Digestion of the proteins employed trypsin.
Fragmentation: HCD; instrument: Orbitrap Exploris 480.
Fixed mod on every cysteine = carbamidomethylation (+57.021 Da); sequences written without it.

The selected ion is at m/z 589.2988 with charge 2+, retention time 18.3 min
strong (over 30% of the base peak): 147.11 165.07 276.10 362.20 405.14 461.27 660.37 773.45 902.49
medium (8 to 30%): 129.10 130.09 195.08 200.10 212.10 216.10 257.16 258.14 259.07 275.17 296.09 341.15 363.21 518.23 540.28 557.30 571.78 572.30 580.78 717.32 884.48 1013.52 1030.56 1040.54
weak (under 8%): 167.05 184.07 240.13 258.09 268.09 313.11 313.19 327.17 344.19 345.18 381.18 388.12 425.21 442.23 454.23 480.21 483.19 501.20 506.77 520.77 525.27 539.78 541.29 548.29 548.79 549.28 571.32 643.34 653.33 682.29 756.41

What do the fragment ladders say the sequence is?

The 2+ precursor ion, m/z 589.2988, has neutral mass 1176.583 Da.

y ions: C-terminus first, starting mass water plus a proton (19.018):
y1 147.11: +128.09 = K
y2 275.17: +128.06 = Q
y3 362.20: +87.03 = S
y4 461.27: +99.07 = V
y6 660.37: +199.10 = a gap consistent with A + Q
y7 773.45: +113.08 = L/I
y8 902.49: +129.04 = E
y9 1030.56: +128.07 = Q
Last y ion to whole peptide (MH+): 147.03 = M(+15.99)

b ladder (N-terminus first), start = proton (1.007):
b2 276.10: +275.09 = a gap consistent with M(+15.99) + Q
b3 405.14: +129.04 = E
b4 518.23: +113.09 = L/I
b6 717.32: +199.09 = a gap consistent with A + Q

Together the steps give M[Oxidation]QEL(199.09 Da)VSQK, with each open stretch written as its mass. L is written for L/I.

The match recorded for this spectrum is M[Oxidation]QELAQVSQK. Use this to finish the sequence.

199.09 = AQ (calculated 199.096)
The peptide's calculated mass is 1176.581 Da.

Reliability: 99%
Assignments: y1-H2O = 129.10, y1-NH3 = 130.09, y1 = 147.11, internal AQ = 200.10, b2-CH4SO = 212.10, internal SQ = 216.10, y2-H2O = 257.16, b2-H2O = 258.09, y2-NH3 = 258.14, b2-NH3 = 259.07, y2 = 275.17, b2 = 276.10, internal LAQ = 313.19, b3-CH4SO = 341.15, y3-H2O = 344.19, y3-NH3 = 345.18, y3 = 362.20, b3-NH3 = 388.12, b3 = 405.14, internal QELA = 442.23, b4-CH4SO = 454.23, y4 = 461.27, b4-NH3 = 501.20, y9-H2O^2+ = 506.77, b4 = 518.23, b5-CH4SO = 525.27, precursor-CH4SO^2+ = 557.30, y5-H2O = 571.32, precursor-NH3^2+ = 580.78, y6-NH3 = 643.34, b6-CH4SO = 653.33, y6 = 660.37, b6 = 717.32, y7 = 773.45, y8-H2O = 884.48, y8 = 902.49, y9-NH3 = 1013.52, y9 = 1030.56